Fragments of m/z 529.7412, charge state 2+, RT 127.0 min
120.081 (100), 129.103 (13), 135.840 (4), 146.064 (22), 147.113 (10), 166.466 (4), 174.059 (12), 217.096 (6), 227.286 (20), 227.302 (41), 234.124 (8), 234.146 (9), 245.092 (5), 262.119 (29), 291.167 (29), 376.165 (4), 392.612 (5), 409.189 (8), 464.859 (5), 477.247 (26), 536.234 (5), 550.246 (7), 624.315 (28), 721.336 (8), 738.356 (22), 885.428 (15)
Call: (ac)-MFNFWGSK
Posterior probability: 99%
Modifications: acetylation on the N-terminus
Precursor error: -1.2 ppm
Intensity explained: 76%
Observed mass: 1057.468 Da
Residues the ladder does not order: none
Fragment ions:
- 120.081: Imm-F
- 129.103: y1-H2O
- 146.064: a1
- 147.113: y1
- 174.059: b1
- 234.124: FN-CO internal
- 234.146: y2
- 262.119: FN internal
- 291.167: y3
- 409.189: FNF internal
- 477.247: y4
- 624.315: y5
- 721.336: y6-NH3
- 738.356: y6
- 885.428: y7

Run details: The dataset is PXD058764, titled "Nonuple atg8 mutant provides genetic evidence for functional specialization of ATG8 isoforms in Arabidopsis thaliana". organism=Arabidopsis thaliana. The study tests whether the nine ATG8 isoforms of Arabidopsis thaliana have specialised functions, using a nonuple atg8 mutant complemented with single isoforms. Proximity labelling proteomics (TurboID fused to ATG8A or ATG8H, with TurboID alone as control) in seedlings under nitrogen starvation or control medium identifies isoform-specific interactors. Sample details: strain: Col-0; material: seedlings, 7-day-old; extract: streptavidin pull-down of biotinylated proteins, on-bead trypsin digest. Digestion protease: trypsin. The instrument in this experiment was Orbitrap Exploris 480; ions were fragmented by HCD.